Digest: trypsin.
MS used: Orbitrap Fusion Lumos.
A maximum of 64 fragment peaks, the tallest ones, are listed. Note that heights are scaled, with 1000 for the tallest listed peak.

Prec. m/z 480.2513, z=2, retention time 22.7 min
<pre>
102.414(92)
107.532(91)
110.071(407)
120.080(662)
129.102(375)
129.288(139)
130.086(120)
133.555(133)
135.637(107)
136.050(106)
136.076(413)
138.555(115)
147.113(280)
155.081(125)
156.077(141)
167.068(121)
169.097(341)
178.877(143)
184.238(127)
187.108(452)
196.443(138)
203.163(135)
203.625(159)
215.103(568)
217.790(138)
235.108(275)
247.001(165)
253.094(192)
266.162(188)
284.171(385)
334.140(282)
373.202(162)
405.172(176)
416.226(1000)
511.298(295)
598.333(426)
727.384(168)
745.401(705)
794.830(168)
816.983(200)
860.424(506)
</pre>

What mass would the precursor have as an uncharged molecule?
(m/z − 1.00728) × 2 = 958.488 Da.

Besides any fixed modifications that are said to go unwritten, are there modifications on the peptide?
Modifications to report: none.

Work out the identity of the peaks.
147.11: y1, 284.17: y2, 511.30: y5, 598.33: y6, 745.40: y7, 373.20: y7^2+, 860.42: y8, 215.10: b2, 129.10: y1-H2O, 130.09: y1-NH3, 266.16: y2-H2O, 727.38: y7-H2O, 187.11: a2, 235.11: int(FS), 110.07: Imm-H, 120.08: Imm-F

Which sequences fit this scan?
VDFSGGIHK
Certainty: 99%

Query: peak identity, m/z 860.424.
The m/z 860.424 peak is y8, meaning the last 8 residues (DFSGGIHK), charge 1+.

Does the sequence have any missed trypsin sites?
None were missed.

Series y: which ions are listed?
y1, y2, y5, y6, y7 and y8.

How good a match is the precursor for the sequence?
The expected m/z is 480.2509, making the error +0.9 ppm.